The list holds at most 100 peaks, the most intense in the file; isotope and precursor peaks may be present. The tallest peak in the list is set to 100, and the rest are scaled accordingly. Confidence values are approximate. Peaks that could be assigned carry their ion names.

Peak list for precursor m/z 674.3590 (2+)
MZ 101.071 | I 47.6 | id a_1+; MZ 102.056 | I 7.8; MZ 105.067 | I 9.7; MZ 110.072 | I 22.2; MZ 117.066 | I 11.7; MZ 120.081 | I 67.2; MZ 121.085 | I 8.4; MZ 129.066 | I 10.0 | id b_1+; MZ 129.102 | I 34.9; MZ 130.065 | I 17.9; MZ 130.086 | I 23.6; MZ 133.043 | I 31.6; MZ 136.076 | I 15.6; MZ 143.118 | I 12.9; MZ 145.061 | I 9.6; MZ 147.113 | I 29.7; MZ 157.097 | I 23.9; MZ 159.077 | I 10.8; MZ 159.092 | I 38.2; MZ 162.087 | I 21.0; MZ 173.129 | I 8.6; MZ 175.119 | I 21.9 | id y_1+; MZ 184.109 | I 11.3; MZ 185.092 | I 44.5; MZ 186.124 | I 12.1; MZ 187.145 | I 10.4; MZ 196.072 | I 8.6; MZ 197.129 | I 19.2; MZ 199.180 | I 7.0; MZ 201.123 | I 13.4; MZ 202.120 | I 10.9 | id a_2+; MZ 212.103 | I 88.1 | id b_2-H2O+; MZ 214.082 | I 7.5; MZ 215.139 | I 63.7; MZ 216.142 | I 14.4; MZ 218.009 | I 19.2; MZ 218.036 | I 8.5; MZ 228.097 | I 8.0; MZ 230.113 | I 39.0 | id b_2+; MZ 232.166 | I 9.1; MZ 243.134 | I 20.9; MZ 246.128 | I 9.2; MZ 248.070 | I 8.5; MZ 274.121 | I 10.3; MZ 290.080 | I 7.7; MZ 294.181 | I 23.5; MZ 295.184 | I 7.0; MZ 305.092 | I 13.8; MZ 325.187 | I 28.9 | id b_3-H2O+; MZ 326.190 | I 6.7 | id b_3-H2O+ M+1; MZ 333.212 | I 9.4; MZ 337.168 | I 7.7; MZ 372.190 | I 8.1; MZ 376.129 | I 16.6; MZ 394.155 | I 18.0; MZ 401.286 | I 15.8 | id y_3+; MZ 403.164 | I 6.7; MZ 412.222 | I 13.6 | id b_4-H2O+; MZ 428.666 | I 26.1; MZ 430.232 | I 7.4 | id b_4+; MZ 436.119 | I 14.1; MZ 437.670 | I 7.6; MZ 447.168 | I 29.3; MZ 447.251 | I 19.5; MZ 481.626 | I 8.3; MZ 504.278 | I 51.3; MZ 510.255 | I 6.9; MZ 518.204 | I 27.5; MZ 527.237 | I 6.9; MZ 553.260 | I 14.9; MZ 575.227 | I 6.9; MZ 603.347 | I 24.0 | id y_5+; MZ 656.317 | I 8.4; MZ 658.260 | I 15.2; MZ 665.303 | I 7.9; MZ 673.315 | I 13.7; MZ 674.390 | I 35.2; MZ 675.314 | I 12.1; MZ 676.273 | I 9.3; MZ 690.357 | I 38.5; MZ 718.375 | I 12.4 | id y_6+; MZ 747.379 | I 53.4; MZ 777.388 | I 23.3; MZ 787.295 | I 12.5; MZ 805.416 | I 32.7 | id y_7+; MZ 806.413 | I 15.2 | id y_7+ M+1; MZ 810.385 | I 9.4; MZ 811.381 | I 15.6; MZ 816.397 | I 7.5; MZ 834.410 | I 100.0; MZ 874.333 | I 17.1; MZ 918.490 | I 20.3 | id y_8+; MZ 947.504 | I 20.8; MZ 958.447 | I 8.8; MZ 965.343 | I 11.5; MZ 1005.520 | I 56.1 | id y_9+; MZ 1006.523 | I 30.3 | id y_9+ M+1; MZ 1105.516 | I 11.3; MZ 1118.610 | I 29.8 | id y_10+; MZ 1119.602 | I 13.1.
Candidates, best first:
* [Carbamidomethyl]-ATISLSDSDLLR, probability 0.80
* something else, probability 0.20
Measured neutral mass: 1346.703 Da

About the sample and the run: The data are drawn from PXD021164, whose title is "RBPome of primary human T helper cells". Species of origin: Homo sapiens. Experimental condition: material: CD4+ T helper cells (TH0 culture); treatment: UV crosslinking; extract: oligo-dT RNA interactome capture eluate, RNase treated. Proteolysis: trypsin. The mass spectrometer used was Q Exactive HF, with HCD as the fragmentation method.